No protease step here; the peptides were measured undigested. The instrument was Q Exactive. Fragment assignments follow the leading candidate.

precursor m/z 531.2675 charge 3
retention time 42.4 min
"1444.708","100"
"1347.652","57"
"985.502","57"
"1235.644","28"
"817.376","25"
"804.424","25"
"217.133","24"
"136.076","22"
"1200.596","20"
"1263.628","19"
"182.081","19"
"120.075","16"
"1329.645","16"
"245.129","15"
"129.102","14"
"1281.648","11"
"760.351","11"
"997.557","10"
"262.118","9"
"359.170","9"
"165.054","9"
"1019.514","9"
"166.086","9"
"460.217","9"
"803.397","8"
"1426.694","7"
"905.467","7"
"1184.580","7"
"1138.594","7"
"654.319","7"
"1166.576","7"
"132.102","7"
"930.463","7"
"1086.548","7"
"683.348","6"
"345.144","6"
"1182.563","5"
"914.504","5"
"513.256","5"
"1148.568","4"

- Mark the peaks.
  182.08 = y1 +Y | 345.14 = y2 +Y | 760.35 = y6 | 985.50 = y8 +PK | 1086.55 = y9 +T | 1200.60 = y10 +N | 1347.65 = y11 +F | 1444.71 = y12 +P | 245.13 = b2 +FP | 1329.65 = y11-H2O | 1426.69 = y12-H2O | 217.13 = a2 | 262.12 = FN internal | 359.17 = PFN internal | 460.22 = PFNT internal | 136.08 = immonium Y

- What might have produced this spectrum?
  FPFNTPKTKEGYY
P(correct): 0.99